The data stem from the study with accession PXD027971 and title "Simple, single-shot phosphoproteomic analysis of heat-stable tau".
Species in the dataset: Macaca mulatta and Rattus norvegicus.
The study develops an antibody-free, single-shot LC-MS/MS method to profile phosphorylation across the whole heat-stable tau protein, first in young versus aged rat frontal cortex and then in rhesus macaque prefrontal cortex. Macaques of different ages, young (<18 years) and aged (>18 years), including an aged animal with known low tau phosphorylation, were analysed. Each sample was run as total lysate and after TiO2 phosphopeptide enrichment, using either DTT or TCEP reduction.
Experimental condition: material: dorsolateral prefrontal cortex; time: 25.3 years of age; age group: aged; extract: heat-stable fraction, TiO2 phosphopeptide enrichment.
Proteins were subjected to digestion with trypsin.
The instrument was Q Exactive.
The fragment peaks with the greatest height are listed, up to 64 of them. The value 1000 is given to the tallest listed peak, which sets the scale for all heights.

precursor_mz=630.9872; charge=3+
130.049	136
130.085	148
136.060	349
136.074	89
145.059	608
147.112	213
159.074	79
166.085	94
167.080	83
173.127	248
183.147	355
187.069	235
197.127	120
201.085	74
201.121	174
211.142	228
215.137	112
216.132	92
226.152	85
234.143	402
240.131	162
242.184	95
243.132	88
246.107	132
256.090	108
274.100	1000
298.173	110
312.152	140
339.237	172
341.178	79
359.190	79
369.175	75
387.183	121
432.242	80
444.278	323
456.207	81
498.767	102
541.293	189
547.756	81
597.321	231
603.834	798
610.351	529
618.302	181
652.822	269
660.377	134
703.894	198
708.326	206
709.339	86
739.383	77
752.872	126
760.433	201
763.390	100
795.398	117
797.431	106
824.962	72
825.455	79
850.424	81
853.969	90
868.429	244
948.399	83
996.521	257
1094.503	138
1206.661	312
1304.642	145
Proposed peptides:
1) SGEISLPIKEEPS[Phospho]PISK, 99%
PTMs: phosphorylation on S13; Theoretical neutral mass: 1889.9387 Da; Error: +0.6 ppm; Intensity explained: 79%; Backbone bonds with an ion: 9 of 16; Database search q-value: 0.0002; Order not fixed by the main ion series: S1-G2, S5-L6, P7-I8, K9-E11, P12-S13, P14-I15
Marked peaks: 130.085 (y1-NH3), 145.059 (b2), 147.112 (y1), 159.074 (int. GE-CO), 173.127 (int. IS-CO), 183.147 (int. LP-CO), 187.069 (int. GE), 201.121 (int. IS), 211.142 (int. LP), 215.137 (int. EI-CO), 216.132 (y2-H2O), 234.143 (y2), 242.184 (int. IK), 243.132 (int. EI), 246.107 (a3), 256.090 (b3-H2O), 274.100 (b3), 298.173 (int. SLP), 339.237 (int. PIK), 359.190 (a4), 369.175 (b4-H2O), 387.183 (b4), 444.278 (y4), 456.207 (b5-H2O), 498.767 (y9-H3PO4²⁺), 547.756 (y9²⁺), 597.321 (int. PIKEE), 603.834 (y11-H3PO4²⁺), 610.351 (y6-H3PO4), 652.822 (y11²⁺), 660.377 (y12-H3PO4²⁺), 703.894 (y13-H3PO4²⁺), 708.326 (y6), 752.872 (y13²⁺), 760.433 (y14-H3PO4²⁺), 797.431 (b8), 868.429 (y8-H3PO4), 948.399 (y8-H2O), 996.521 (y9-H3PO4), 1094.503 (y9), 1206.661 (y11-H3PO4), 1304.642 (y11)